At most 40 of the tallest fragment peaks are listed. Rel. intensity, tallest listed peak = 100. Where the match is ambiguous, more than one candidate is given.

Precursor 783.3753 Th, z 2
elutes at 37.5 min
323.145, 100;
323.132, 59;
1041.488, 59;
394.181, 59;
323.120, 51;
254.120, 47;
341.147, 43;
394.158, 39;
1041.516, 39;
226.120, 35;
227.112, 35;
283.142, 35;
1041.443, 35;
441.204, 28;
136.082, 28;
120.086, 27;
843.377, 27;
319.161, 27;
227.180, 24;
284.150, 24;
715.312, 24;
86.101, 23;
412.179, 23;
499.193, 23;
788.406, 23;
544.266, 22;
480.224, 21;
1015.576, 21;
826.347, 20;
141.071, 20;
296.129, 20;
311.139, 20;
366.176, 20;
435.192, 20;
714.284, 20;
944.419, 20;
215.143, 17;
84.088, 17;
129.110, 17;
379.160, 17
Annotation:
y4: 544.266
y6: 715.312
y7: 843.377
y8: 944.419
y9: 1041.488
b3: 254.120
b4: 341.147
b5: 412.179
y7-NH3: 826.347
b4-H2O: 323.132
b5-H2O: 394.181
a3: 226.120
int PTQN: 441.204
What it could be:
1. [Gln->pyro-Glu]-QAASAIPTQNGSFYK, near certain, 99%
Intensity explained: 38%; Measured neutral mass: 1564.736 Da; Residues whose order the peaks leave open: Q1-A3, N10-G11, S12-K15

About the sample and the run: Sample conditions: organism: Helicobacter pylori. The peptides come from proteins digested with trypsin.